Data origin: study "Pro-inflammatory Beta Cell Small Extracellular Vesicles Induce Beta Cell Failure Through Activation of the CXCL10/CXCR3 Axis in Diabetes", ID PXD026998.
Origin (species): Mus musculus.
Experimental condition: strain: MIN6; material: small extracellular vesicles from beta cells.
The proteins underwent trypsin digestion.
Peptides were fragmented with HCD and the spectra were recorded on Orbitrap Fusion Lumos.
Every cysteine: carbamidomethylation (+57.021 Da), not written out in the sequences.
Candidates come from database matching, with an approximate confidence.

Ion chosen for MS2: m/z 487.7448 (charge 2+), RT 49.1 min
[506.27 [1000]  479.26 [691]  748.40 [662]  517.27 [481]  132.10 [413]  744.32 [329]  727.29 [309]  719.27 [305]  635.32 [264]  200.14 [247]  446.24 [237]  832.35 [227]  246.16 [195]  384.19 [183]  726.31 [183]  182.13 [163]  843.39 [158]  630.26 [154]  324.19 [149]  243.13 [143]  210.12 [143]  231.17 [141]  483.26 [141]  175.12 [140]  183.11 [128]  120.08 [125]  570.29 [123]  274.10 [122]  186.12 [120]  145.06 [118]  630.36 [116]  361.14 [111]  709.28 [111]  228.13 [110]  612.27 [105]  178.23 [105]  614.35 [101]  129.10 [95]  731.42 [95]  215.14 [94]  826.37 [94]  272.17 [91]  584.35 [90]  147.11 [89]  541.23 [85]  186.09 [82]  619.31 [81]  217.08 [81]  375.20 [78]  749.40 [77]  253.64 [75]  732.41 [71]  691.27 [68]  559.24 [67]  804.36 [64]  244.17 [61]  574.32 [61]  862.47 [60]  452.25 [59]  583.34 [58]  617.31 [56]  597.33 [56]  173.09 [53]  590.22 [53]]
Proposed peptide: SGESPTANVL (confident)
Chemical formula: C40H67N11O17
Theoretical neutral mass: 973.4716 Da
Share of listed intensity explained: 26%
Cleavages seen: 6 of 9
Protein's organism: Bos taurus
Neutral mass: 973.475 Da
Peak annotations: 132.10 is y(1)+, 744.32 is b(8)+, 727.29 is b(8)-NH3+, 384.19 is int PTAN, 726.31 is b(8)-H2O+, 843.39 is b(9)+, 231.17 is y(2)+, 483.26 is int PTANV, 274.10 is b(3)+, 145.06 is b(2)+, 361.14 is b(4)+, 612.27 is b(7)-H2O+, 614.35 is y(6)+, 826.37 is b(9)-NH3+, 541.23 is b(6)-H2O+, 559.24 is b(6)+, 597.33 is y(6)-NH3+